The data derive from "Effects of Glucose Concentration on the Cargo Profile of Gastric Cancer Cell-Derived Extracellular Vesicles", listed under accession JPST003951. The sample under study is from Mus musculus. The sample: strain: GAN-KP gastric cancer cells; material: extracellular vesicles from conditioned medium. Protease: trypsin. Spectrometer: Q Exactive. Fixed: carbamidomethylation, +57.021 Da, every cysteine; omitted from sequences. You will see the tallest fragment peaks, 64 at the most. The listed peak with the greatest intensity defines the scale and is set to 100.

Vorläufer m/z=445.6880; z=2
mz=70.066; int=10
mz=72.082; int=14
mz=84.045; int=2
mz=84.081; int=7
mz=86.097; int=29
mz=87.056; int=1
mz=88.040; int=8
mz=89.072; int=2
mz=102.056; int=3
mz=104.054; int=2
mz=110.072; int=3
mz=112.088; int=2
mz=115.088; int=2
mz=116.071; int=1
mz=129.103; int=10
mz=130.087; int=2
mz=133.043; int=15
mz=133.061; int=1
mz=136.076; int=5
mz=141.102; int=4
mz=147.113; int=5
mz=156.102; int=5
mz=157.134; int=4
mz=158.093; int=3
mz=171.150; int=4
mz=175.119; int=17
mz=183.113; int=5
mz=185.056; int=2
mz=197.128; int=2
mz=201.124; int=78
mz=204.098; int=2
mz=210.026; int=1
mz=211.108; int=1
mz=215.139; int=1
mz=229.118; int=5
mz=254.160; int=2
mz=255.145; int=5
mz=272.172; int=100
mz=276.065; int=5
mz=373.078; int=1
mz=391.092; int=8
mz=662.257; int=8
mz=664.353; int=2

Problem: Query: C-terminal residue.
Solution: Residue: arginine (R).

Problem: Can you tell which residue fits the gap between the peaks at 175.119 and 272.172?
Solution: The spacing of 97.053 matches proline (P), whose residue mass is 97.053.

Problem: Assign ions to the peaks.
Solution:
mz,ion
175.119,y_1
272.172,y_2
662.257,y_5
229.118,b_2
158.093,y_1-NH3
254.160,y_2-H2O
255.145,y_2-NH3
211.108,b_2-H2O
88.040,a_1
201.124,a_2
276.065,internal CD
391.092,internal CDD
70.066,imm P
86.097,imm L/I
112.088,imm R-NH3
133.043,imm C(cam)

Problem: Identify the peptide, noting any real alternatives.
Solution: DICDDPR
Probability: 0.95
Also possible: none

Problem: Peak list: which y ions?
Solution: y1, y2 and y5.

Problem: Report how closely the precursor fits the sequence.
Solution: theoretical_mz=445.6873; error=+1.6 ppm.

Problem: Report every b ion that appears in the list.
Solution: b2.

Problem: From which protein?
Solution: Calpain-5 (Capn5, O08688), residues 56 to 62 (shared; other genes: 1).